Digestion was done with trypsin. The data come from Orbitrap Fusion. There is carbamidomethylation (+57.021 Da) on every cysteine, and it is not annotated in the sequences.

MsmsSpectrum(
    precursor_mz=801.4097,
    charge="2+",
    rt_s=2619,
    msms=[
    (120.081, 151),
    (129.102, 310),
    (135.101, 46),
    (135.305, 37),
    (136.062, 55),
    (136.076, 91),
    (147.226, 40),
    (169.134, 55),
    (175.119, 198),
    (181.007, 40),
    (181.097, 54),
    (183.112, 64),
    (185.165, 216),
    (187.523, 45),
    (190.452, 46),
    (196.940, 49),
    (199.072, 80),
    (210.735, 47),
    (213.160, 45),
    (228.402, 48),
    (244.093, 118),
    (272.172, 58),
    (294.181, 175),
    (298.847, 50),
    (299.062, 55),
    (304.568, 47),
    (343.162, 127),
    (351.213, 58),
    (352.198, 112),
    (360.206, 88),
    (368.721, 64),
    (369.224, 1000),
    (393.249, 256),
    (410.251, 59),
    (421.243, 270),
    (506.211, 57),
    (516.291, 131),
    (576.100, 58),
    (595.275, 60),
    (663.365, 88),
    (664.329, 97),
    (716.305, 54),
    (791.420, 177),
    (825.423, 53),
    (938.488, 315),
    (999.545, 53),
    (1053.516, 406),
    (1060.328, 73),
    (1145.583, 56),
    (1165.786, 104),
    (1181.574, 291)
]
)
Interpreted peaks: y1 +R at 175.119 | y2 +P at 272.172 | y3 +P at 369.224 | y4 +F at 516.291 | y5 +F at 663.365 | y6 +Q at 791.420 | y7 +F at 938.488 | y8 +D at 1053.516 | y9 +Q at 1181.574 | b4 at 421.243 | b6 +QD at 664.329 | y3-H2O at 351.213 | y3-NH3 at 352.198 | a2 at 181.097 | a3 at 294.181 | a4 at 393.249 | internal-IV-CO at 185.165 | internal-IV at 213.160 | internal-QD at 244.093 | internal-VQD at 343.162 | imm. F at 120.081
Leading candidate: [Gln->pyro-Glu]-QPIVQDFQFFPPR (99%)
Modified residues: cyclisation to pyroglutamate on the N-terminus
Molecular formula: C78H108N18O19
Precursor error: +0.6 ppm
Explained intensity: 69%
Backbone bonds with an ion: 9 of 12
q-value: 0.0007
Measured neutral mass: 1600.805 Da
Residues whose order the peaks leave open: Q1-V4